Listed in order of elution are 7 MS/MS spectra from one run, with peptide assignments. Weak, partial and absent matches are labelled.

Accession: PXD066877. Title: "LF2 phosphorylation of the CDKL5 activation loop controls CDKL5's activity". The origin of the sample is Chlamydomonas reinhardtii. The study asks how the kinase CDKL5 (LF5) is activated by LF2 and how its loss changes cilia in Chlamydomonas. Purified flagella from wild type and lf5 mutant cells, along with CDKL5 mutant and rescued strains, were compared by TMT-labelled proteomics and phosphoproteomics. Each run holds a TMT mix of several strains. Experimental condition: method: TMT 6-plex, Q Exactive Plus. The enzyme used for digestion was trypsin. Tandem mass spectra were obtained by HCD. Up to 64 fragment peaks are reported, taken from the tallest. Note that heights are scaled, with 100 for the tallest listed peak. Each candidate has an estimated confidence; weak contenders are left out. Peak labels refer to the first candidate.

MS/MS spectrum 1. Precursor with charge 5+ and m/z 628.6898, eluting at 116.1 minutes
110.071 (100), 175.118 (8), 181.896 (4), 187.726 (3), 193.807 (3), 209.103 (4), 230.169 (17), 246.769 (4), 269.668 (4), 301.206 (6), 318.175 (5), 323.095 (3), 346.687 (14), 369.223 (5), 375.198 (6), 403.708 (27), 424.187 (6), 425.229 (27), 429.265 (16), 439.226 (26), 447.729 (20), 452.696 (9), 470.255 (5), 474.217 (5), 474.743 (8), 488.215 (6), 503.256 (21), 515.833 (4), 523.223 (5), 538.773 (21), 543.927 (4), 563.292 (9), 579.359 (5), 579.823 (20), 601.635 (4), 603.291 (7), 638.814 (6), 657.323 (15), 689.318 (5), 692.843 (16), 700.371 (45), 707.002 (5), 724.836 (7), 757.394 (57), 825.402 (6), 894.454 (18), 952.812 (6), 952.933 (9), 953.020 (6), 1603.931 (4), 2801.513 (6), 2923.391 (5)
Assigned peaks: 175.118 [y1], 700.371 [y8], 757.394 [y9], 894.454 [y10], 447.729 [y10 2+], 657.323 [y15 2+], 692.843 [y16 2+], 825.402 [y19 2+], 301.206 [b1], 429.265 [b2], 424.187 [b6 2+], 452.696 [b7 2+], 488.215 [b8 2+], 318.175 [b4-H3PO4 2+], 346.687 [b5-H3PO4 2+], 375.198 [b6-H3PO4 2+], 403.708 [b7-H3PO4 2+], 439.226 [b8-H3PO4 2+], 474.743 [b9-H3PO4 2+], 503.256 [b10-H3PO4 2+], 538.773 [b11-H3PO4 2+], 603.291 [b12-H3PO4 2+], 638.814 [b13-H3PO4 2+], 724.836 [b15-H3PO4 2+], 209.103 [internal AH], 110.071 [H immonium], 230.169 [intact tag]
Peptide call: (+229.16)-AQHS(+79.97)GGGAAGAEAN(+0.98)GAHAAGPGHHGPGGGGSLR via the M+1 peak, probability 90%
Theoretical neutral mass: 3137.4128 Da | Matched intensity: 76% | Protein match: Uncharacterized protein (CHLRE_12g555950v5, A0A2K3D5V4)

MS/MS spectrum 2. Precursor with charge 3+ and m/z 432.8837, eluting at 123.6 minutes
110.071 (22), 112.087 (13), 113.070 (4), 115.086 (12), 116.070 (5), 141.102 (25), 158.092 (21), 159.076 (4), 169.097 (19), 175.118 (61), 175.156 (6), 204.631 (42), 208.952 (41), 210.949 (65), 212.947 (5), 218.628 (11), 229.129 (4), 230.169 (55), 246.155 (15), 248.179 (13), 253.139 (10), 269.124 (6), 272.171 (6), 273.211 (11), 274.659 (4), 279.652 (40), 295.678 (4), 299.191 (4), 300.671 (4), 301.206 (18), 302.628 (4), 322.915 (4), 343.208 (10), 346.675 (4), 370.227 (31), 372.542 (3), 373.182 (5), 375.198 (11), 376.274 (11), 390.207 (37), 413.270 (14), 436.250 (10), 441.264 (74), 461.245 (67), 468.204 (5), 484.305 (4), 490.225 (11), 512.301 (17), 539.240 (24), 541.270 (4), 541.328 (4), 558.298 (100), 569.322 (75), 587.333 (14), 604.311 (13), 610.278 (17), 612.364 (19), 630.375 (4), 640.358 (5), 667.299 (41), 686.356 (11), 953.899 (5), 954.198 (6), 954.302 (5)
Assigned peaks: 175.118 [y1], 390.207 [y3], 461.245 [y4], 558.298 [y5], 279.652 [y5 2+], 686.356 [y7], 301.206 [b1], 468.204 [b2], 539.240 [b3], 610.278 [b4], 667.299 [b5], 158.092 [y1-NH3], 373.182 [y3-NH3], 541.270 [y5-NH3], 370.227 [b2-H3PO4], 441.264 [b3-H3PO4], 512.301 [b4-H3PO4], 569.322 [b5-H3PO4], 640.358 [b6-H3PO4], 273.211 [a1], 141.102 [internal AP-CO], 159.076 [internal AS], 169.097 [internal AP], 112.087 [R-NH3 immonium], 230.169 [intact tag]
Peptide call: (+229.16)-AS(+79.97)AAGAPASQR via the M+1 peak, probability 99%
Theoretical neutral mass: 1294.6234 Da | Matched intensity: 64% | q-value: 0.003 | Protein match: Uncharacterized protein (CHLRE_01g034500v5, A0A2K3E742)

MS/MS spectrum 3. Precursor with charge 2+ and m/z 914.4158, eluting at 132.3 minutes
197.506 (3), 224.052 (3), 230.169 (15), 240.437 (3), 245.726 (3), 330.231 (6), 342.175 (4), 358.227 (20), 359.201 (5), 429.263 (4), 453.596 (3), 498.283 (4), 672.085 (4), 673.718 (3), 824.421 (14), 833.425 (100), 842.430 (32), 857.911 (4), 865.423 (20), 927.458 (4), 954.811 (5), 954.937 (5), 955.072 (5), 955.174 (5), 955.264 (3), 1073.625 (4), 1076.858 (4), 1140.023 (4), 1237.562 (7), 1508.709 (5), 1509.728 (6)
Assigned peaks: -
Peptide call: no confident match

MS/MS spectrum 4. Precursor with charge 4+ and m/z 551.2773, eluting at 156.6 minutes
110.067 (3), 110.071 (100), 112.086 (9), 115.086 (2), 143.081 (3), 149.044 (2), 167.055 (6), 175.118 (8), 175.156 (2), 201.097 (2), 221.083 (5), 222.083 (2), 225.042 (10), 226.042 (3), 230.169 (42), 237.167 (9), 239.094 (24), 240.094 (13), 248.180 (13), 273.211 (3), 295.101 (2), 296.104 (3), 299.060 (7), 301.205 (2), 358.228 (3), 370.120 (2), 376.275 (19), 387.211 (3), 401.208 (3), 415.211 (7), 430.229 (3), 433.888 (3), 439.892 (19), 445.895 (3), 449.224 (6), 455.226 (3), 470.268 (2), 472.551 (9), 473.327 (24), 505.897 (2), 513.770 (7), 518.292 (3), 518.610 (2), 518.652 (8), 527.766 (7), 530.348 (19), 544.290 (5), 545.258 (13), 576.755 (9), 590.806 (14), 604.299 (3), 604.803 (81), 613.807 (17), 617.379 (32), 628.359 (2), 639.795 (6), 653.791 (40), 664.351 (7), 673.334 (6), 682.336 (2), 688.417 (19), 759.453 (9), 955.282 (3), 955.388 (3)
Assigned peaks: 376.275 [y1], 473.327 [y2], 237.167 [y2 2+], 530.348 [y3], 617.379 [y4], 688.417 [y5], 759.453 [y6], 576.755 [b9 2+], 653.791 [b11 2+], 430.229 [b2-H3PO4], 545.258 [b3-H3PO4], 415.211 [b6-H3PO4 2+], 527.766 [b9-H3PO4 2+], 604.803 [b11-H3PO4 2+], 673.334 [b12-H3PO4 2+], 115.086 [internal AA-CO], 143.081 [internal AA], 110.071 [H immonium], 112.086 [R-NH3 immonium], 230.169 [intact tag]
Peptide call: (+229.16)-MS(+79.97)N(+0.98)GARPGAPGHAASGPK(+229.16), probability 75% or something unlisted, probability 25%

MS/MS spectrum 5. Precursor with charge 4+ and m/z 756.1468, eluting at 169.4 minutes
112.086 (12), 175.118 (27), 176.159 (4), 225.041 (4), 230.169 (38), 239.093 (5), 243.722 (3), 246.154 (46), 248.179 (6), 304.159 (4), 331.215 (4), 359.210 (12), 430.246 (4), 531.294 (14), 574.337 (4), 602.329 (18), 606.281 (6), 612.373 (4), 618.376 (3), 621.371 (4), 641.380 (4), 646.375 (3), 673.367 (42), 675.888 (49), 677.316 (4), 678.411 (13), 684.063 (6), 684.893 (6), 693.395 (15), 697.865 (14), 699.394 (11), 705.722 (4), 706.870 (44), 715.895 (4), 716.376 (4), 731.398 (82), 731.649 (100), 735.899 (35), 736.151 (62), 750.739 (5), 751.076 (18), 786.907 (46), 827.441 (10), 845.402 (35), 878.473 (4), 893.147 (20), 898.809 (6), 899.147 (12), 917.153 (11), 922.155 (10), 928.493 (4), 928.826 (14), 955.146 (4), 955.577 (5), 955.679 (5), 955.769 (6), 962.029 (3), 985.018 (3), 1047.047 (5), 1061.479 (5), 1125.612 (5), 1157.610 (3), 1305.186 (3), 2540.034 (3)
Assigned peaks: 175.118 [y1], 246.154 [y2], 606.281 [y6], 677.316 [y7], 845.402 [y9], 1061.479 [y11], 786.907 [y14 2+], 359.210 [b1], 430.246 [b2], 531.294 [b3], 602.329 [b4], 673.367 [b5], 827.441 [b7], 641.380 [b9 2+], 1125.612 [y19-H3PO4 2+], 675.888 [b10-H3PO4 2+], 331.215 [a1], 574.337 [a4], 731.398 [precursor-H3PO4 4+], 112.086 [R-NH3 immonium], 230.169 [intact tag], 731.649 [precursor-H3PO4 4+ isotope]
Peptide call: (+229.16)-EATAAPGPK(+229.16)S(+79.97)PGK(+229.16)SEPAASSGEAR via the M+1 peak, probability 99%
Theoretical neutral mass: 3019.5584 Da | Matched intensity: 58% | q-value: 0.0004 | Protein match: Uncharacterized protein (CHLRE_16g654800v5, A0A2K3CT47)

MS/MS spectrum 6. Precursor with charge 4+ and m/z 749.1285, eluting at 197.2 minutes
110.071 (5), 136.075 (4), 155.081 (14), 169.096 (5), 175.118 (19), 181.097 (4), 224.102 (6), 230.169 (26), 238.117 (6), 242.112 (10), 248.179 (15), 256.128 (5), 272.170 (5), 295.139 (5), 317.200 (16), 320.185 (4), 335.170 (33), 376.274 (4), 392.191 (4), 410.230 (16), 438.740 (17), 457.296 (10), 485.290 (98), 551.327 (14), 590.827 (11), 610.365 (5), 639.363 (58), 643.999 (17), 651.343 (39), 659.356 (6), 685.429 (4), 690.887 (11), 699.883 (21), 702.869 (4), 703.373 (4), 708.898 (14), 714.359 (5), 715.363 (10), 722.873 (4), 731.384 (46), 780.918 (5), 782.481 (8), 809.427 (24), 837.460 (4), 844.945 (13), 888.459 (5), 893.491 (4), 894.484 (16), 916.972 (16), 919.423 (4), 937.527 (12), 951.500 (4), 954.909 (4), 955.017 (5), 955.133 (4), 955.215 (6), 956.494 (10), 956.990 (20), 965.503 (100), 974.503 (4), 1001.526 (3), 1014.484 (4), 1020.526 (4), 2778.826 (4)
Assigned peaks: 175.118 [y1], 1014.484 [y22 2+], 317.200 [b1], 485.290 [b3], 639.363 [b5], 837.460 [b7], 894.484 [b8], 610.365 [y6-H3PO4], 590.827 [y13-H3PO4 2+], 659.356 [y14-H3PO4 2+], 702.869 [y15-H3PO4 2+], 731.384 [y16-H3PO4 2+], 780.918 [y17-H3PO4 2+], 809.427 [y18-H3PO4 2+], 844.945 [y19-H3PO4 2+], 888.459 [y20-H3PO4 2+], 916.972 [y21-H3PO4 2+], 965.503 [y22-H3PO4 2+], 457.296 [a3], 155.081 [internal PG], 169.096 [internal PA], 224.102 [internal PGS-H2O], 238.117 [internal GPT-H2O], 242.112 [internal PGS], 256.128 [internal GPT], 110.071 [H immonium], 230.169 [intact tag], 703.373 [y15-H3PO4 2+ isotope]
Peptide call: (+229.16)-SPAPGPTGAPGSAGVGSHGGVGGSRPVS(+79.97)GLR via the M+1 peak, probability 85% or (+229.16)-SPAPGPTGAPGSAGVGSHGGVGGS(+79.97)RPVSGLR via the M+1 peak, probability 15%
Theoretical neutral mass: 2991.4879 Da | Matched intensity: 61% | Protein match: Uncharacterized protein (CHLRE_12g522200v5, A0A2K3D479)

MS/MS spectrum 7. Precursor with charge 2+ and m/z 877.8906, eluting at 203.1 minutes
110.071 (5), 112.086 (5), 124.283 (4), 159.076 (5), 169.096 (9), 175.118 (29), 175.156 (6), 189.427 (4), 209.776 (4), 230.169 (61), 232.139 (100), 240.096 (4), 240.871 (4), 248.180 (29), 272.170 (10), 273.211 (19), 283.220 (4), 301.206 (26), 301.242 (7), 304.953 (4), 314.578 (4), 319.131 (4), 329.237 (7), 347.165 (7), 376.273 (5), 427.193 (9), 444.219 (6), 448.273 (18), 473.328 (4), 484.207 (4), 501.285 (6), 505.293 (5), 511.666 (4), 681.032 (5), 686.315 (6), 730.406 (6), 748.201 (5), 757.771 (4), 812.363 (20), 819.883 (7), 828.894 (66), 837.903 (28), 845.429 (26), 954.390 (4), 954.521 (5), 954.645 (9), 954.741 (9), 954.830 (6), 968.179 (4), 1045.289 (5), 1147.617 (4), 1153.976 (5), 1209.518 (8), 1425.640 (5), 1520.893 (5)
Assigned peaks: 175.118 [y1], 232.139 [y2], 347.165 [y3], 444.219 [y4], 686.315 [y8], 301.206 [b1], 448.273 [b2], 505.293 [b3], 730.406 [b6], 845.429 [b7], 427.193 [y4-NH3], 812.363 [y10-H3PO4], 1209.518 [y15-H3PO4], 1425.640 [b15-H3PO4], 273.211 [a1], 828.894 [precursor-H3PO4 2+], 169.096 [internal AP], 112.086 [R-NH3 immonium], 230.169 [intact tag]
Peptide call: (+229.16)-AFGPGADGS(+79.97)GGGAPN(+0.98)GR, probability 55% or something unlisted, probability 45%